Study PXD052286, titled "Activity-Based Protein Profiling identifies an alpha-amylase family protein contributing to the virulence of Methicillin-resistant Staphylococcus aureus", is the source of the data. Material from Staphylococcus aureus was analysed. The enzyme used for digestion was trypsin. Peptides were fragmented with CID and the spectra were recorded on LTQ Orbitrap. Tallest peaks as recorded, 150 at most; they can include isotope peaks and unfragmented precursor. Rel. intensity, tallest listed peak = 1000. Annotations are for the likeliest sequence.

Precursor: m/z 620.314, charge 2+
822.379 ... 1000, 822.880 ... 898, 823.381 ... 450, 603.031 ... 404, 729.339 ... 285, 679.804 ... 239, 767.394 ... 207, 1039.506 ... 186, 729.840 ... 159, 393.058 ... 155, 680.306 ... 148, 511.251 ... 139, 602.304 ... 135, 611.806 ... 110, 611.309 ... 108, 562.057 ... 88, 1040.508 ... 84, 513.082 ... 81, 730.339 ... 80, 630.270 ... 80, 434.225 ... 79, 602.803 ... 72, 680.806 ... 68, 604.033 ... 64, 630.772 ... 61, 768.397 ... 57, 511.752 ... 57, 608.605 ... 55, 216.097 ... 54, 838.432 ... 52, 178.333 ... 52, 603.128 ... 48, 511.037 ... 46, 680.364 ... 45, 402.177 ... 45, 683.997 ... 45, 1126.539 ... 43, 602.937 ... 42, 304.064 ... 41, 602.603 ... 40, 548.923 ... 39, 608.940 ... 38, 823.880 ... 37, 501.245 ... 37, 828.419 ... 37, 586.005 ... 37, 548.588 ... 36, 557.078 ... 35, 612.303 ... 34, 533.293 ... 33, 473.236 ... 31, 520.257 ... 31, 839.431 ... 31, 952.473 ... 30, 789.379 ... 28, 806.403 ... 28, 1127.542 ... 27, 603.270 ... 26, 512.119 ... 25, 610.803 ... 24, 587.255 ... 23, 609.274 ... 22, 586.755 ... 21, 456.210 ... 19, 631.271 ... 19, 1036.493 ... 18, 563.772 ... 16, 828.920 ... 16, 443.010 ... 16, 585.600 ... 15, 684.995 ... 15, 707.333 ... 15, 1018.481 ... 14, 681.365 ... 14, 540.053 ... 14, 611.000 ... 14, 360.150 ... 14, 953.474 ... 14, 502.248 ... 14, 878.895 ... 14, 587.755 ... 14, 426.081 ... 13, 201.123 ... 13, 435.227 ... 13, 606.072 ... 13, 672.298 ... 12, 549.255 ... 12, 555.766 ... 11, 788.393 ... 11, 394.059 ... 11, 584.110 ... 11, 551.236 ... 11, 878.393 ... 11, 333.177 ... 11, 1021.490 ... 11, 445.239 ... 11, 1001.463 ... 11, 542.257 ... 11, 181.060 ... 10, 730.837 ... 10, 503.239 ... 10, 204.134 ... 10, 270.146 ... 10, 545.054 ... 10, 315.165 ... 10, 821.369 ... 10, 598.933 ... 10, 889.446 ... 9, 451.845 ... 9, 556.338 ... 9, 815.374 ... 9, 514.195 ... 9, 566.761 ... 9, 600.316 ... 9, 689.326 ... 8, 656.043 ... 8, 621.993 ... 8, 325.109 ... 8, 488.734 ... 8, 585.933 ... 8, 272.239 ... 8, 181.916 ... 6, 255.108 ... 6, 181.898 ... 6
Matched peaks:
* 204.13 = y2
* 434.23 = y4
* 533.29 = y5
* 315.17 = b3
* 707.33 = b6
* 806.40 = b7
* 1036.49 = b9
* 689.33 = b6-H2O
* 788.39 = b7-H2O
* 789.38 = b7-NH3
* 1018.48 = b9-H2O
* 611.31 = precursor-H2O++
* 611.81 = precursor-NH3++
* 435.23 = y4 13C
* 612.30 = precursor-NH3++ 13C
Match: EGKTQYVETGK
Probability correct: 90%
Could also be: n/a
Formula: C53H86N14O20; Calculated monoisotopic mass: 1238.6143 Da; Bonds covered: 4 of 10; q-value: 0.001; Protein: Uncharacterized protein (NCTC5664_03890, A0A380E5J7); Residues: 37-47; Measured neutral mass: 1238.613 Da